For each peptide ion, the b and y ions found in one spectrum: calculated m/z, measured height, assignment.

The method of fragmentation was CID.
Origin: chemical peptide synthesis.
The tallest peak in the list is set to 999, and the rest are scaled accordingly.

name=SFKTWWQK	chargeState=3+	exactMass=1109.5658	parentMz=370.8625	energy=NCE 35
mz & norm. int. & label \\
147.11 & 40 & y1 \\
231.13 & 40 & y3++ \\
232.63 & 10 & b4++ \\
235.11 & 150 & b2 \\
275.17 & 50 & y2 \\
324.17 & 30 & y4++ \\
325.67 & 160 & b5++ \\
363.20 & 20 & b3 \\
418.71 & 40 & b6++ \\
438.74 & 999 & y6++ \\
461.25 & 240 & y3 \\
464.25 & 40 & b4 \\
482.74 & 30 & b7++ \\
512.27 & 669 & y7++ \\
647.33 & 20 & y4 \\
650.33 & 30 & b5 \\
748.38 & 50 & y5 \\

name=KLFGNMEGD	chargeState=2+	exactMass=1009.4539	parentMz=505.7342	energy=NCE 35
mz & norm. int. & label \\
191.07 & 349 & y2 \\
242.19 & 209 & b2 \\
320.11 & 163 & y3 \\
346.18 & 23 & b6++ \\
389.25 & 383 & b3 \\
410.70 & 93 & b7++ \\
439.22 & 139 & b8++ \\
446.28 & 151 & b4 \\
451.15 & 395 & y4 \\
560.32 & 232 & b5 \\
565.19 & 128 & y5 \\
622.21 & 639 & y6 \\
691.36 & 430 & b6 \\
769.28 & 569 & y7 \\
820.40 & 999 & b7 \\
877.42 & 372 & b8 \\
882.37 & 35 & y8 \\

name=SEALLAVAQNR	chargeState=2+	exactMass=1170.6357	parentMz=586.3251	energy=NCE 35
mz & norm. int. & label \\
175.12 & 20 & y1 \\
217.08 & 80 & b2 \\
288.12 & 200 & b3 \\
289.16 & 220 & y2 \\
329.69 & 10 & y6++ \\
386.23 & 20 & y7++ \\
401.20 & 220 & b4 \\
417.22 & 639 & y3 \\
442.77 & 20 & y8++ \\
478.29 & 110 & y9++ \\
488.26 & 999 & y4 \\
514.29 & 400 & b5 \\
542.81 & 30 & y10++ \\
658.36 & 829 & y6 \\
684.39 & 569 & b7 \\
755.43 & 330 & b8 \\
771.45 & 390 & y7 \\
883.49 & 130 & b9 \\
884.53 & 150 & y8 \\
955.57 & 70 & y9 \\
997.53 & 40 & b10 \\